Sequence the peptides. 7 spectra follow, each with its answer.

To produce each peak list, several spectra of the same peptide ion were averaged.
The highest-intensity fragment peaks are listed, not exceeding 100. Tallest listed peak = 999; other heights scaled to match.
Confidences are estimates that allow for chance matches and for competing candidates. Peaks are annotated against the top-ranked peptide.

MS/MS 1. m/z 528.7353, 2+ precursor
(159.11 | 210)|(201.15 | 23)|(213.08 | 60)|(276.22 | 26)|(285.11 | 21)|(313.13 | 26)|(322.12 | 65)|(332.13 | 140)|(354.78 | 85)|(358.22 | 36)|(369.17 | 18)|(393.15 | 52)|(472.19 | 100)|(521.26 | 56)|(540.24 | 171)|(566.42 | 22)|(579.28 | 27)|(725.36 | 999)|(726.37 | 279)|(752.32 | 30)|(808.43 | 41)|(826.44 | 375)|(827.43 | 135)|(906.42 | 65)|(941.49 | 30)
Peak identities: imm(W) at 159.11, y(2)-NH3 at 201.15, b(2)-H2O at 213.08, b(3) at 332.13, y(4)-H2O at 358.22, y(5)-H2O at 521.26, y(6) at 725.36, y(6) 13C at 726.37, y(7)-H2O at 808.43, y(7) at 826.44, y(7) 13C at 827.43, y(8) at 941.49
Best hit: DN[Deamidated]TWYTGAK [0.90]

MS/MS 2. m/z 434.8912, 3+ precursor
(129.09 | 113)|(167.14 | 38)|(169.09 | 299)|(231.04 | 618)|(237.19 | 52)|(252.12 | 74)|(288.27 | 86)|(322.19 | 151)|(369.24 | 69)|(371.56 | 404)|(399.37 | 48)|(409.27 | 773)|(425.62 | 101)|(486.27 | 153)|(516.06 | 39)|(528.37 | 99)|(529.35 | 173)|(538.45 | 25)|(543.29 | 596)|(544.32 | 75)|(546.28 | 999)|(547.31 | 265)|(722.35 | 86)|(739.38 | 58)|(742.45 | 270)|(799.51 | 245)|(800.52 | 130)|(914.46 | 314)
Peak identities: y(2) at 322.19, y(6)²⁺ at 371.56, y(3) at 409.27, b(4)-H2O at 486.27, y(4)-H2O at 528.37, y(4)-NH3 at 529.35, b(5)-H2O at 543.29, b(5)-H2O 13C at 544.32, y(4) at 546.28, y(4) 13C at 547.31, b(7)-H2O at 739.38, y(6) at 742.45, y(7) at 799.51, y(7) 13C at 800.52, y(8) at 914.46
Best hit: QFLN[Deamidated]GPVHSFR [0.99]

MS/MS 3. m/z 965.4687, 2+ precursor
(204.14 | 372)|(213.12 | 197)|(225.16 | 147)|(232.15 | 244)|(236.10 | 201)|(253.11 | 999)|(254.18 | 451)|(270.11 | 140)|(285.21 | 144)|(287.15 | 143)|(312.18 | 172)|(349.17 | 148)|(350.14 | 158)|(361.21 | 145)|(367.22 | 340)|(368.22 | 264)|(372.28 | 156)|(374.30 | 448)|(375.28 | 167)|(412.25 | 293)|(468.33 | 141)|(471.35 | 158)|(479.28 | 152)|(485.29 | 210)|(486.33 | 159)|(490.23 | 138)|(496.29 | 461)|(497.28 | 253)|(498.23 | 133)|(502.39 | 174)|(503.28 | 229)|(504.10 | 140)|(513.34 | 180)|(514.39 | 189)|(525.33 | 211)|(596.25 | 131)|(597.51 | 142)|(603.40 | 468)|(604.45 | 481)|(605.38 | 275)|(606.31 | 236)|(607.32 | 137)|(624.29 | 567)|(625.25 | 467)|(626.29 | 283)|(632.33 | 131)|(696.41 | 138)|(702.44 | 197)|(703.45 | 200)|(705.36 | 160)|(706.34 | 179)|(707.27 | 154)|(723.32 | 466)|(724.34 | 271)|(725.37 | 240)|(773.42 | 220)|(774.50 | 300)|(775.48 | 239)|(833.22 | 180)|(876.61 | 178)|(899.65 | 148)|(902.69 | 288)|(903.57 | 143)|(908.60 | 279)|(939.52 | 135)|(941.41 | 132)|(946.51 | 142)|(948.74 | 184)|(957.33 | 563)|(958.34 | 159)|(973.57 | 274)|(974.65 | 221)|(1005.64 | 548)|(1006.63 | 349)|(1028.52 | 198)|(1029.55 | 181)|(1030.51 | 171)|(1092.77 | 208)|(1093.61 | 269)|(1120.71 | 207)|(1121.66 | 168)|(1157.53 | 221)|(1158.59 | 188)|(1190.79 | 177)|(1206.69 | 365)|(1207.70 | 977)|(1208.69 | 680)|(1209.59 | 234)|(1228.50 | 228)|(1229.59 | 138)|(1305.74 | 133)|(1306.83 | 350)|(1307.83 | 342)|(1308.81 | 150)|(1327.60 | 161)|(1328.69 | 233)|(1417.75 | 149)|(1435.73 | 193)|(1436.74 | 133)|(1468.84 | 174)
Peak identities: y(2) at 204.14, a(2) at 225.16, b(2) at 253.11, b(3)-H2O at 349.17, b(3)-NH3 at 350.14, b(3) at 367.22, y(4) at 374.30, a(4) at 468.33, b(4)-NH3 at 479.28, y(5)-NH3 at 485.29, b(4) at 496.29, y(5) at 502.39, a(5) at 596.25, y(6) at 603.40, y(12)²⁺ at 604.45, b(5) at 624.29, y(7) at 702.44, b(6)-H2O at 705.36, b(6)-NH3 at 706.34, b(6) at 723.32, b(6) 13C at 724.34, y(8) at 773.42, y(9) at 902.69, y(9) 13C at 903.57, b(8)-H2O at 939.52, y(10) at 973.57, b(9) at 1028.52, y(11) at 1120.71, y(11) 13C at 1121.66, b(10) at 1157.53, b(10) 13C at 1158.59, y(12) at 1207.70, y(12) 13C at 1208.69, b(11) at 1228.50, b(11) 13C at 1229.59, y(13) at 1306.83, y(13) 13C at 1307.83, b(12) at 1327.60, y(14)-NH3 at 1417.75
Best hit: DHNEQVSFAQ[Deamidated]AVTQGLGK [0.85]; DHNEQVSFAQAVTQ[Deamidated]GLGK [0.10]
The doubt is over which residue is modified.

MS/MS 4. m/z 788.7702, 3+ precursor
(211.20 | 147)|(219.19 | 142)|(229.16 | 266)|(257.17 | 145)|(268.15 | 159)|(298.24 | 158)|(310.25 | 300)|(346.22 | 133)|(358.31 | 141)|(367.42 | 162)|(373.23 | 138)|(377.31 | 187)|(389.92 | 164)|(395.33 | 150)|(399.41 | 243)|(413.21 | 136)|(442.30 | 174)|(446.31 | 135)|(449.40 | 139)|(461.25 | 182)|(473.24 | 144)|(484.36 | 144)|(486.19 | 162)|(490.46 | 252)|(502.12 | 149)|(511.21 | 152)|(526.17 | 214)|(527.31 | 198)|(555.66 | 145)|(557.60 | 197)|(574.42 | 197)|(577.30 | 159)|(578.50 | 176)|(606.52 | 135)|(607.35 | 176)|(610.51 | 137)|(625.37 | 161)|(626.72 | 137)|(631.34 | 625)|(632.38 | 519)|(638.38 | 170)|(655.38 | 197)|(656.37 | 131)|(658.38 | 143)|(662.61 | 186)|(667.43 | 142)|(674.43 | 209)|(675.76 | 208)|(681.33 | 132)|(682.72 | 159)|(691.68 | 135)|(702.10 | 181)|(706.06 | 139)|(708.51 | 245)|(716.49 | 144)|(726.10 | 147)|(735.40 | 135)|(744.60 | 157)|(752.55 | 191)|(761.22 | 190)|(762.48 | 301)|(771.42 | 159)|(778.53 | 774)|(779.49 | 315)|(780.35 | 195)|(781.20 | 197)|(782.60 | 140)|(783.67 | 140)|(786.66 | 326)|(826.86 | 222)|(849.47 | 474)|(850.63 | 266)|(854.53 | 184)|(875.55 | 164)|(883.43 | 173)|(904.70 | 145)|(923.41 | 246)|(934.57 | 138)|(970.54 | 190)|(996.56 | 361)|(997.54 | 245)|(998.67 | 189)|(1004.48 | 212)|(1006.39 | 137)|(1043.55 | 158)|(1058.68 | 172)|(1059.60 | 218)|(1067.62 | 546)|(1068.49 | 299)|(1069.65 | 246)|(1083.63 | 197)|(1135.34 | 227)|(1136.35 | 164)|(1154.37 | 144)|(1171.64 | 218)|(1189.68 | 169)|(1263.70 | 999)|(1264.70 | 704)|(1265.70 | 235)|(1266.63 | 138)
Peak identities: b(4) at 413.21, y(4) at 461.25, y(5) at 574.42, b(6)-H2O at 607.35, b(6) at 625.37, y(6) at 631.34, y(7) at 778.53, y(7) 13C at 779.49, y(8) at 849.47, y(8) 13C at 850.63, b(9)-H2O at 970.54, y(9) at 996.56, y(9) 13C at 997.54, y(10) at 1067.62, y(10) 13C at 1068.49, b(10)-H2O at 1083.63, y(12) at 1263.70, y(12) 13C at 1264.70
Best hit: DSLPIVISYIPVAFAFGLNATR [0.98]

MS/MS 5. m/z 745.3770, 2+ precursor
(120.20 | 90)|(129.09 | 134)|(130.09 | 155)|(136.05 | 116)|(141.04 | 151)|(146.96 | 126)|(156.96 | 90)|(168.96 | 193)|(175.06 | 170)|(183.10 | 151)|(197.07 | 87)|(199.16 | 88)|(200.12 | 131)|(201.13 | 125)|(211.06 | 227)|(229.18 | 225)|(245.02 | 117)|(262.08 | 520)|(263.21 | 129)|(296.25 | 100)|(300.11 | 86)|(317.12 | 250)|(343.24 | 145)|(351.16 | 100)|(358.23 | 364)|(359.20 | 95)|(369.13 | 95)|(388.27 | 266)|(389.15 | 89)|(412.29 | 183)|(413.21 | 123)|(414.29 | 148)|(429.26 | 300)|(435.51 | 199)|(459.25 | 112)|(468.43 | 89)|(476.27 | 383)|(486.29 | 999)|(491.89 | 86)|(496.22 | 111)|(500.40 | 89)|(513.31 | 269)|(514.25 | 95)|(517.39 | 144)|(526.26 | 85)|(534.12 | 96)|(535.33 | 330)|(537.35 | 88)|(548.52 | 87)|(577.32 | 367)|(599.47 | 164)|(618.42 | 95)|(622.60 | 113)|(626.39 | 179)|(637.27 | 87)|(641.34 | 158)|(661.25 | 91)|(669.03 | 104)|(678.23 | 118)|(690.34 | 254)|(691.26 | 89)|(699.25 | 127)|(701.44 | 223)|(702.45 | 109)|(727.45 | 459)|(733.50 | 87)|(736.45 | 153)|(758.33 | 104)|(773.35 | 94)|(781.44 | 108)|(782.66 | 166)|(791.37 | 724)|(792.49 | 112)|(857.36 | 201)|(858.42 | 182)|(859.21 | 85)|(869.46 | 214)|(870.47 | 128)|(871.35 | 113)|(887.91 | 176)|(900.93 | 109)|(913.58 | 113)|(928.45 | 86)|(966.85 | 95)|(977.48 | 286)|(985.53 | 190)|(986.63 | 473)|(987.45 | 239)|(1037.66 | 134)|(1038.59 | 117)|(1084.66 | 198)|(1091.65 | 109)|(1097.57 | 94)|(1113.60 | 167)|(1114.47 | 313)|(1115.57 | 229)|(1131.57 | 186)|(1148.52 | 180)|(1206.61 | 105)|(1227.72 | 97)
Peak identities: y(1) at 175.06, b(2)-H2O at 211.06, b(2) at 229.18, y(4)-NH3 at 459.25, y(4) at 476.27, b(5)-NH3 at 496.22, b(5) at 513.31, b(5) 13C at 514.25, y(5) at 577.32, y(6) at 690.34, y(6) 13C at 691.26, p-H2O²⁺ at 736.45, y(7) at 791.37, y(7) 13C at 792.49, b(8) at 913.58, y(8) at 977.48, y(9) at 1091.65, y(10)-NH3 at 1131.57, y(10) at 1148.52
Best hit: IDIGNWTITPGM[Oxidation]R [0.99]

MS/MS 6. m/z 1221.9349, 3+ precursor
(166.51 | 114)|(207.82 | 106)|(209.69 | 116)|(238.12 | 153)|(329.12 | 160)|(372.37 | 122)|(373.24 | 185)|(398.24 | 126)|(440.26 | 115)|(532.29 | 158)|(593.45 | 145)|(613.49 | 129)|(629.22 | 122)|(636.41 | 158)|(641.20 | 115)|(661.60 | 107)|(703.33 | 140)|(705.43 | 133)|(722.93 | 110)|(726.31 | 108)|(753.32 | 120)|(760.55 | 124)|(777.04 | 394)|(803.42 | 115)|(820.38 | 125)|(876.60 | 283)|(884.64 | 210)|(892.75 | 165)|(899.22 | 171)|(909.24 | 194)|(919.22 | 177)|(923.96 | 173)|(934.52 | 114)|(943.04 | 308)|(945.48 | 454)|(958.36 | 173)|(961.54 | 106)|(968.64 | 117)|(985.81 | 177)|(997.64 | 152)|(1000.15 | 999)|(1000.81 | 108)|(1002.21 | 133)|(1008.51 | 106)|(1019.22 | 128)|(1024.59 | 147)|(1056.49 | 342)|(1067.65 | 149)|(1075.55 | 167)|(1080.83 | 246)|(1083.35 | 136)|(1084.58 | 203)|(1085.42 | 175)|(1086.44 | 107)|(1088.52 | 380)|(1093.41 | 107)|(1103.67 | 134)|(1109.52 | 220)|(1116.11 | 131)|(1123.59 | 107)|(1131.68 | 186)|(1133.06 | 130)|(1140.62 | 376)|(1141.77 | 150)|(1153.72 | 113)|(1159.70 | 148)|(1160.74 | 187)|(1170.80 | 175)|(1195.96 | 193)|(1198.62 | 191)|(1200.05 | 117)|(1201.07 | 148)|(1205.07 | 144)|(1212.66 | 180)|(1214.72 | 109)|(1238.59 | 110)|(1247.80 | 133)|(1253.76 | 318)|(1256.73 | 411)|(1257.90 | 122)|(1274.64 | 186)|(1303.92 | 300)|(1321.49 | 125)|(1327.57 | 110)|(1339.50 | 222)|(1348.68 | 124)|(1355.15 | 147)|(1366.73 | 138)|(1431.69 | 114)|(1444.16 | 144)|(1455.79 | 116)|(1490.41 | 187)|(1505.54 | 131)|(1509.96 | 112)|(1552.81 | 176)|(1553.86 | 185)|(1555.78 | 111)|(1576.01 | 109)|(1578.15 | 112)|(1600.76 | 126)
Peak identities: b(4)-H2O at 440.26, b(12)²⁺ at 726.31, y(15)²⁺ at 777.04, y(9) at 945.48, b(16)²⁺ at 1000.15, b(17)²⁺ at 1056.49, b(19)-H2O²⁺ at 1131.68, b(19)²⁺ at 1140.62, y(11) at 1159.70, y(12) at 1256.73, y(12) 13C at 1257.90, b(22)²⁺ at 1303.92, y(13)-H2O at 1366.73, y(14) at 1455.79, b(26)²⁺ at 1509.96, y(15) at 1552.81, y(15) 13C at 1553.86
Best hit: LAWSYQTVHHDLWDMDLPAQPTLADITVNGQK [0.90]

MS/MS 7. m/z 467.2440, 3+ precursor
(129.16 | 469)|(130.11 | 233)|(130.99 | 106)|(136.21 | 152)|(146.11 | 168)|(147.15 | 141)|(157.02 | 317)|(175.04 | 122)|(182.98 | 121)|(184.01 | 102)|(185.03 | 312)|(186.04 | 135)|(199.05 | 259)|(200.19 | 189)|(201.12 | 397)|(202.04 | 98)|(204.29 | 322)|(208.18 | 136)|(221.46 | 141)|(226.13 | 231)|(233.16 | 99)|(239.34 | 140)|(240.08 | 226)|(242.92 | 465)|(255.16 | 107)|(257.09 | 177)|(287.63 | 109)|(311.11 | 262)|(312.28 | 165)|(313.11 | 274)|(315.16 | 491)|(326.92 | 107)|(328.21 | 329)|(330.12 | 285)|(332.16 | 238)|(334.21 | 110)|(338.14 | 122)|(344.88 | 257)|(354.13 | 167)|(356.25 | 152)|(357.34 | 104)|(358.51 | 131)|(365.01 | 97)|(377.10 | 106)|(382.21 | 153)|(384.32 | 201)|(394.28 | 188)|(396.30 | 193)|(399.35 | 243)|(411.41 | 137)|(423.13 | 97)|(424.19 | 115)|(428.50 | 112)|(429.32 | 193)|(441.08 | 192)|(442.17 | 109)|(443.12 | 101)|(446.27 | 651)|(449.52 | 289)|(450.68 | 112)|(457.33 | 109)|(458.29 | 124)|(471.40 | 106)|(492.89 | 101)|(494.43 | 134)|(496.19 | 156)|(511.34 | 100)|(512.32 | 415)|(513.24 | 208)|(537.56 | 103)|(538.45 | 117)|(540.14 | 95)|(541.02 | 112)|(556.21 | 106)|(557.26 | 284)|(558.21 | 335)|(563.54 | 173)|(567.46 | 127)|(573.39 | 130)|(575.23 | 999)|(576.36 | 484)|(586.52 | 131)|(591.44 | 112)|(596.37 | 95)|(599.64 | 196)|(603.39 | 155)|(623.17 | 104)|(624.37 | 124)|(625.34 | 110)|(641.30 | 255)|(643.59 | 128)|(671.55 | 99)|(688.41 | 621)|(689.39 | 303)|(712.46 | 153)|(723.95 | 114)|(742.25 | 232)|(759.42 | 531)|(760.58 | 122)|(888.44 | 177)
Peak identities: y(1)-H2O at 129.16, y(1) at 147.15, b(2) at 185.03, y(2) at 204.29, b(3) at 313.11, y(3)-NH3 at 315.16, y(3) at 332.16, y(6)²⁺ at 344.88, b(4)-NH3 at 424.19, y(4) at 446.27, b(5) at 512.32, y(5)-H2O at 557.26, y(5) at 575.23, y(5) 13C at 576.36, b(6) at 641.30, y(6) at 688.41, y(6) 13C at 689.39, b(7) at 712.46, y(7) at 759.42, y(7) 13C at 760.58, y(8) at 888.44
Best hit: LAQQAEALENQGK [0.99]

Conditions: The analysed material came from Escherichia coli. Frag. method: HCD. The fragment scans are low resolution (about ±0.5 m/z).